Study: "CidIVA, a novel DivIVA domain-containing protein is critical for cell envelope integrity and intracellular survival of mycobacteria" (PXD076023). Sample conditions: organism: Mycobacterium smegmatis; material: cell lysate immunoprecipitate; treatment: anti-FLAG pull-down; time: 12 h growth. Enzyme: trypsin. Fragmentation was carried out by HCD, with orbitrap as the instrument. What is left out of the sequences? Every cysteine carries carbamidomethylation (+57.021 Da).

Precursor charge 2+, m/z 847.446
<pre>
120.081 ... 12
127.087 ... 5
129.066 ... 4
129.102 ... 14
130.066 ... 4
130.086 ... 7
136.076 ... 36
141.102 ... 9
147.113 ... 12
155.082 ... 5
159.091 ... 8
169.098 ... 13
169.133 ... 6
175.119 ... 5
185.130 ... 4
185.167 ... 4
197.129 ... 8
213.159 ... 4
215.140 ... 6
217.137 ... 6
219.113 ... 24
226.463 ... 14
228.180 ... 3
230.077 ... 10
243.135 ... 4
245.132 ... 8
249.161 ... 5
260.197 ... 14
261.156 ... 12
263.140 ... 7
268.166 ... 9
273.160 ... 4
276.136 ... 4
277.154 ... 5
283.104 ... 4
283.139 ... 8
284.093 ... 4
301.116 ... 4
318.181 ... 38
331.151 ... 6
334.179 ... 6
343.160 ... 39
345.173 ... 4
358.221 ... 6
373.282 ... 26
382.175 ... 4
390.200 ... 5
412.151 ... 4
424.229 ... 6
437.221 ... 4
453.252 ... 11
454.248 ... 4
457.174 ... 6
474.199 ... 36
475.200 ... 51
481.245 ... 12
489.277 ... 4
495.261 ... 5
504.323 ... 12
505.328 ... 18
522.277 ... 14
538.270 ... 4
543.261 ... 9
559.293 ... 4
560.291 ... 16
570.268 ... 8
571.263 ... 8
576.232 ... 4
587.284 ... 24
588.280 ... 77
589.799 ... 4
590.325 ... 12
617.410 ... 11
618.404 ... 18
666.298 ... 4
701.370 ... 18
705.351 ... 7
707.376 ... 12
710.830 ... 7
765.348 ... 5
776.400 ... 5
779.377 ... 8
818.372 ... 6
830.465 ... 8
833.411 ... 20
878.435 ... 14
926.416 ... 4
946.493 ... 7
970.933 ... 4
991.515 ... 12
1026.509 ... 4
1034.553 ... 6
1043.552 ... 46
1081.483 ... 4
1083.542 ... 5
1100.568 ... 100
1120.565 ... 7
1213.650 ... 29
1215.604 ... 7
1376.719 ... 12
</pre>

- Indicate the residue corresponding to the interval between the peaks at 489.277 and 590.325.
  The distance between the peaks is 101.048, which fits the residue mass of threonine (T), 101.048.

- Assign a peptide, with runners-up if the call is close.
  FAVYIGPLGADTAATAR
Reliability: 99%
Lower-ranked matches: nothing close

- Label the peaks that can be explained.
  immonium F 120.081; immonium Y 136.076; y1+ 175.119; b2+ 219.113; internal IGP 268.166; b3+ 318.181; internal AVY 334.179; a4+ 453.252; b4+ 481.245; y5+ 489.277; y11++ 522.277; y6+ 590.325; y7+ 705.351; y9+ 833.411; y10+ 946.493; y11+ 1043.552; y12-NH3+ 1083.542; y12+ 1100.568; y13+ 1213.650; y14+ 1376.719

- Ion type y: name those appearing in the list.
  y1, y5, y6, y7, y9, y10, y11, y12, y13 and y14.